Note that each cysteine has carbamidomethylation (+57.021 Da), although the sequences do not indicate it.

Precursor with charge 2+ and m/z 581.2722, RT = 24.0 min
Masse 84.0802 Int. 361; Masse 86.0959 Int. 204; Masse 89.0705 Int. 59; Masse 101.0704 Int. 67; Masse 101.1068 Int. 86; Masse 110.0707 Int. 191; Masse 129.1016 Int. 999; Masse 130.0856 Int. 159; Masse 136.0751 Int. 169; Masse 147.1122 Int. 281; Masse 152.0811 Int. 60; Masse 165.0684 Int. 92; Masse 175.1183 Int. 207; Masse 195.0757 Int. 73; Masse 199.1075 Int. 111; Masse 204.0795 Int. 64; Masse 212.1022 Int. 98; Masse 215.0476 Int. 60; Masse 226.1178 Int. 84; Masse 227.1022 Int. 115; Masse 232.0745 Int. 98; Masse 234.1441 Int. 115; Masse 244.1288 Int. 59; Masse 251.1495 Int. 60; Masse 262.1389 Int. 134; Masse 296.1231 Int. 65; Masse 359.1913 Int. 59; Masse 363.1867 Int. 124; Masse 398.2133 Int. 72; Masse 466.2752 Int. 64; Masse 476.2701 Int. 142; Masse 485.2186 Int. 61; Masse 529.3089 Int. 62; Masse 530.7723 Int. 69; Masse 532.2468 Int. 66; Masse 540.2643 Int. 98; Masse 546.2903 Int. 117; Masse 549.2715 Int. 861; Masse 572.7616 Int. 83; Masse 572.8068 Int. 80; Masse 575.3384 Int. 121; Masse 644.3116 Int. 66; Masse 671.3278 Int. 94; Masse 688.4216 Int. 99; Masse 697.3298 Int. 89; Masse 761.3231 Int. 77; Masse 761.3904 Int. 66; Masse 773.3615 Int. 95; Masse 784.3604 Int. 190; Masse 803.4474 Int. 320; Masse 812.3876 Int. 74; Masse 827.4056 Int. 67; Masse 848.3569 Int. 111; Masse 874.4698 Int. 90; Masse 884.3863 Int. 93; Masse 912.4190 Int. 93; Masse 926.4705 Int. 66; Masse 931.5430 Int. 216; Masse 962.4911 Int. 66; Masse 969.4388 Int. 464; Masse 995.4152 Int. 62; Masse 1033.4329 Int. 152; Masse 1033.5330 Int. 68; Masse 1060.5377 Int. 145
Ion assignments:
175.1183	y1
485.2186	y3
761.3231	y5
848.3569	y6
1033.4329	y8
697.3298	y5-CH4SO
784.3604	y6-CH4SO
912.4190	y7-CH4SO
969.4388	y8-CH4SO
101.1068	a1
549.2715	precursor-CH4SO^2+
572.7616	precursor-NH3^2+
84.0802	imm K-NH3
101.0704	imm Q
136.0751	imm Y
Shortlist: {"KGQSFEYM[+15.9949]R": 0.90}
Mods: oxidation on M8
Intensity explained: 34%
Cleavages seen: 5 of 8
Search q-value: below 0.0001
From protein: Asparagine--tRNA ligase (asnS, A0A2M8TUD0)
Protein's organism: Prevotella intermedia
Further peaks fit a co-eluting peptide: ACKDIVLTDK (2+, m/z 581.81): y1 147.1122, b2 232.0745, y2 262.1389, y3 363.1867, y4 476.2701, y5 575.3384, y6 688.4216, y7 803.4474, y8 931.5430

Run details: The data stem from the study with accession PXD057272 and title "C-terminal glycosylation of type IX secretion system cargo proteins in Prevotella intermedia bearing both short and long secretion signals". The sample material stems from Prevotella intermedia ATCC 25611 = DSM 20706. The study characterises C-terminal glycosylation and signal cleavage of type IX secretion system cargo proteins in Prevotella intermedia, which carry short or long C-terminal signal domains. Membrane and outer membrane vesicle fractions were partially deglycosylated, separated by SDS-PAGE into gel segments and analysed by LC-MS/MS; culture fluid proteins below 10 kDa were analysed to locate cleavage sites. Conditions of this sample: strain: ATCC 25611; medium: brain-heart infusion and tryptic soy broth with hemin, vitamin K and cysteine; time: 24 h growth. Protein cleavage by trypsin. Note that the instrument was Orbitrap Fusion Lumos.